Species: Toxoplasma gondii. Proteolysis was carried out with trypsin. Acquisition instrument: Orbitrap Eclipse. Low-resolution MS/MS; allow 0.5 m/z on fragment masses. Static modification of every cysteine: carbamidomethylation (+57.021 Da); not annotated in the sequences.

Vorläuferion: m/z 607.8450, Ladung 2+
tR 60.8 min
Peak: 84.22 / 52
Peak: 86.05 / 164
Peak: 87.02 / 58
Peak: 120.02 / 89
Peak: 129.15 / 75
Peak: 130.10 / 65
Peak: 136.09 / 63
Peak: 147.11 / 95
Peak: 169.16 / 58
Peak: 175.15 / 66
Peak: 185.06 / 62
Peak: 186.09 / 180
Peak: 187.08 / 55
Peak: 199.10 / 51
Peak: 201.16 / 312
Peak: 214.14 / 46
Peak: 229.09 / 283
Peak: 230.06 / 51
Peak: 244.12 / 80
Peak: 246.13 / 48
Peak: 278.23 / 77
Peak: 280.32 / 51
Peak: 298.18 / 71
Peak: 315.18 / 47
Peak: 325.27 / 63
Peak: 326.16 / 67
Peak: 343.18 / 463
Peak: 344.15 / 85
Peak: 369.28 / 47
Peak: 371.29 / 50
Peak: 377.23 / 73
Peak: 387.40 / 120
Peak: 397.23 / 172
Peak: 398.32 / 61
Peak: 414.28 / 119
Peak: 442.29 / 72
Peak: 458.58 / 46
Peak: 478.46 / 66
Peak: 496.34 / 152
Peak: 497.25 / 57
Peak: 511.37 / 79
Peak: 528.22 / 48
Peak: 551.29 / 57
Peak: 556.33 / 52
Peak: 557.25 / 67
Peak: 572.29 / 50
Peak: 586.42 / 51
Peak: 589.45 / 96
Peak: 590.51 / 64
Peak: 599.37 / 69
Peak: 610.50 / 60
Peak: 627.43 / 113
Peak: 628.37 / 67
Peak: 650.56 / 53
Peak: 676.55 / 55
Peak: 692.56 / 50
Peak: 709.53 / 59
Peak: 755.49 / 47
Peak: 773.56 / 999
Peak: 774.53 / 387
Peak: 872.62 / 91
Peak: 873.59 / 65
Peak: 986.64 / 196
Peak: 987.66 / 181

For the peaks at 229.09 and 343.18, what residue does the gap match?
Delta = 114.09; match: asparagine (N) (residue mass 114.04).

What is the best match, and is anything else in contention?
VENVPSLVVMK (0.99)

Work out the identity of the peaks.
y1 at 147.11, y2 at 278.23, y3 at 377.23, y5 at 589.45, y6 at 676.55, y7 at 773.56, y7^2 at 387.40, y8 at 872.62, y9 at 986.64, b2 at 229.09, b3 at 343.18, b4 at 442.29, y1-H2O at 129.15, y7-H2O at 755.49, b3-H2O at 325.27, b3-NH3 at 326.16, a2 at 201.16, a3 at 315.18, a4 at 414.28, a5 at 511.37, imm L/I at 86.05, y7 M+1 at 774.53, y8 M+1 at 873.59

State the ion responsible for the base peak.
Ion y7 is the peak at m/z 773.56: the last 7 residues (PSLVVMK), charge 1+.

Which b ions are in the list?
b2, b3 and b4.

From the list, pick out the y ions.
y1, y2, y3, y5, y6, y7, y8 and y9.